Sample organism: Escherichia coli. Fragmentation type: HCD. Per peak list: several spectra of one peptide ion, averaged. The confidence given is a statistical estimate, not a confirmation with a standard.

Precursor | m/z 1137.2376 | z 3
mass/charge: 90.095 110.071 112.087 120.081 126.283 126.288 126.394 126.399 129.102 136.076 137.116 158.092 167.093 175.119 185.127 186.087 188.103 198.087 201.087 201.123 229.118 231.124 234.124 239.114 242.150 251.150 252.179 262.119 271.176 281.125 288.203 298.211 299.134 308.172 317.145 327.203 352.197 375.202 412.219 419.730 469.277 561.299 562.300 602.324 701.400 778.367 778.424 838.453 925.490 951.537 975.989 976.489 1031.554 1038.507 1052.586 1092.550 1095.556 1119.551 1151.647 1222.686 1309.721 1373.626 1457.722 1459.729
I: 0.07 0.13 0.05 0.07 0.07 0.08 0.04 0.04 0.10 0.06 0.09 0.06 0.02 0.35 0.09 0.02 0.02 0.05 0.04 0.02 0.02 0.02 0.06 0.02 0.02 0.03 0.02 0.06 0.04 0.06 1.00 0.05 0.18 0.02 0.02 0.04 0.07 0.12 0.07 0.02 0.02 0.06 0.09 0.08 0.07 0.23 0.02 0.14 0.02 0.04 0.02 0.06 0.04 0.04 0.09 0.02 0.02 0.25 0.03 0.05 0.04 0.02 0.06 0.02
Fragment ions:
- y1, 175.119
- y5, 602.324
- y6, 701.400
- y7, 838.453
- y7++, 419.730
- y8, 951.537
- y9, 1052.586
- y10, 1151.647
- y11, 1222.686
- y12, 1309.721
- b3, 317.145
- y1-NH3, 158.092
- b2-H2O, 198.087
- b3-H2O, 299.134
- b4-H2O, 412.219
- a2, 188.103
- int(PTK), 327.203
- int(TIH), 352.197
- int(QVF), 375.202
- imm. H, 110.071
- imm. R-NH3, 112.087
- imm. F, 120.081
Top candidate: NTTIPTKHSQVFSTAEDN(deam)QSAVTIHVLQGER - high
Formula: C145H233N43O52; Calculated mass: 3408.6910 Da; Matched intensity: 36%; Bond coverage: 10 of 30; Protein match: Chaperone protein DnaK (dnaK, P0A6Y8); Location: 415-445; Taxon: Escherichia coli; Stretches of unproven order: N1-T3, I4-Q19, L27-E30